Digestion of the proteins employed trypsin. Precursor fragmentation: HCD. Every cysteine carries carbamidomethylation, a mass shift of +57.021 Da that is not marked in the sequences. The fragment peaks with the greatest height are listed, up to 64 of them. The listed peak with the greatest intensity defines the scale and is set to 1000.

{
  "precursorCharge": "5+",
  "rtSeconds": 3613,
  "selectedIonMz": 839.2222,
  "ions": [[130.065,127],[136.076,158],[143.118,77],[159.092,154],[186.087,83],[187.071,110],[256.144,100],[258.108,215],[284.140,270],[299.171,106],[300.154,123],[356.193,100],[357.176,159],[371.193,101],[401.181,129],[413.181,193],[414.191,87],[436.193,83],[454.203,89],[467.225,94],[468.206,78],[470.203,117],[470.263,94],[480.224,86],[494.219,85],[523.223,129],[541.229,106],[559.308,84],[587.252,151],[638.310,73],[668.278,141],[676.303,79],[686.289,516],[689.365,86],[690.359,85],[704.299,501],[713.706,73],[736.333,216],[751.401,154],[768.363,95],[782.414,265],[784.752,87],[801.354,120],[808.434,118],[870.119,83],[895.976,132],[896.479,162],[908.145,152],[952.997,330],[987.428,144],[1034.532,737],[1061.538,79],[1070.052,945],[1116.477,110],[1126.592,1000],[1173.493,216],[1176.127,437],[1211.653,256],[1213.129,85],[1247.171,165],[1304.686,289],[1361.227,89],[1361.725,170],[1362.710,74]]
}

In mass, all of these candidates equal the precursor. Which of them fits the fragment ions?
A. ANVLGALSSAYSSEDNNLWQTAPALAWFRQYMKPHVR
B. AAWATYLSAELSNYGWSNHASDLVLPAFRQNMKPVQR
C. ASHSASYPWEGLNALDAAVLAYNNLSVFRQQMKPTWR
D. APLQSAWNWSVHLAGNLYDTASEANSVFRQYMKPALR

C - ASHSASYPWEGLNALDAAVLAYNNLSVFRQQMKPTWR. b and y ions matched: 2 for A, 0 for B, 27 for C and 2 for D.

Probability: 99%
Fragment ions: 559.308: y4 | 689.365: y10++ | 782.414: y12++ +SV | 895.976: y14++ +NL | 952.997: y15++ +N | 1034.532: y16++ +Y | 1070.052: y17++ +A | 713.706: y17+++ | 1126.592: y18++ +L | 751.401: y18+++ | 1176.127: y19++ +V | 1211.653: y20++ +A | 1247.171: y21++ +A | 1304.686: y22++ +D | 870.119: y22+++ | 1361.227: y23++ +L | 454.203: b5 | 541.229: b6 +S | 704.299: b7 +Y | 801.354: b8 +P | 401.181: b8++ | 987.428: b9 +W | 494.219: b9++ | 1116.477: b10 +E | 1173.493: b11 +G | 587.252: b11++ | 736.333: b14++ +LNA | 1061.538: y17-NH3++ | 436.193: b5-H2O | 523.223: b6-H2O | 686.289: b7-H2O | 676.303: a7 | 186.087: internal NA | 187.071: internal EG | 256.144: internal PW-CO | 258.108: internal DAA | 284.140: internal PW | 299.171: internal LNA | 300.154: internal EGL | 356.193: internal GLNA | 357.176: internal DAAV | 371.193: internal ALDA | 413.181: internal PWE | 470.203: internal PWEG | 136.076: Y immonium | 159.092: W immonium | 896.479: y14++ isotope | 1361.725: y23++ isotope